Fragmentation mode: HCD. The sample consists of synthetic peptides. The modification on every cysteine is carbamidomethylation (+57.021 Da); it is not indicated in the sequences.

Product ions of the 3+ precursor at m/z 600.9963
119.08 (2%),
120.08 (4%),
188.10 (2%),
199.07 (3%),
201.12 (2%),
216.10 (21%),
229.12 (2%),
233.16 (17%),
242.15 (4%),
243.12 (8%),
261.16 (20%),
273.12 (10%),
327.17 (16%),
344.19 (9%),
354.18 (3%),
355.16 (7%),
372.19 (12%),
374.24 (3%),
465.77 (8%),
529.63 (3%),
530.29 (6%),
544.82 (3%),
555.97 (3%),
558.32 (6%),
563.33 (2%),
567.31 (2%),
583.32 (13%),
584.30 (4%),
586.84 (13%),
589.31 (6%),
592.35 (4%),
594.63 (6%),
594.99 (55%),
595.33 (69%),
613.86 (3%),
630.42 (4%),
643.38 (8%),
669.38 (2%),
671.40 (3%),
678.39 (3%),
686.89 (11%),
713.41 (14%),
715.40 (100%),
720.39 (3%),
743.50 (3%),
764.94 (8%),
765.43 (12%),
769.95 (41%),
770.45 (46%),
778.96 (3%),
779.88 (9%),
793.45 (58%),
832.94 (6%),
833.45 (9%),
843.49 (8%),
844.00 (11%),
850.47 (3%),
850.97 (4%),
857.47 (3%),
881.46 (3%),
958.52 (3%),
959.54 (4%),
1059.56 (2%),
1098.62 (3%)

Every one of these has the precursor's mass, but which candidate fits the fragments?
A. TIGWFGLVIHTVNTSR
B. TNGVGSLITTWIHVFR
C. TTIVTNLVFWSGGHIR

Answer: B, TNGVGSLITTWIHVFR. Matched b and y ion counts: 1 for A, 15 for B and 1 for C.

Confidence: almost certain
Interpreted peaks: 558.32 y4; 671.40 y5 +I; 857.47 y6 +W; 958.52 y7 +T; 530.29 y8 2+ +T; 586.84 y9 2+ +I; 643.38 y10 2+ +L; 686.89 y11 2+ +S; 715.40 y12 2+ +G; 764.94 y13 2+ +V; 793.45 y14 2+ +G; 850.47 y15 2+ +N; 567.31 y15 3+; 216.10 b2 +TN; 273.12 b3 +G; 372.19 b4 +V; 199.07 b2-NH3; 354.18 b4-H2O; 355.16 b4-NH3; 188.10 a2; 344.19 a4; 594.99 precursor-H2O 3+; 201.12 int(SL); 120.08 immonium F; 595.33 precursor-H2O 3+ 13C; 765.43 y13 2+ 13C; 850.97 y15 2+ 13C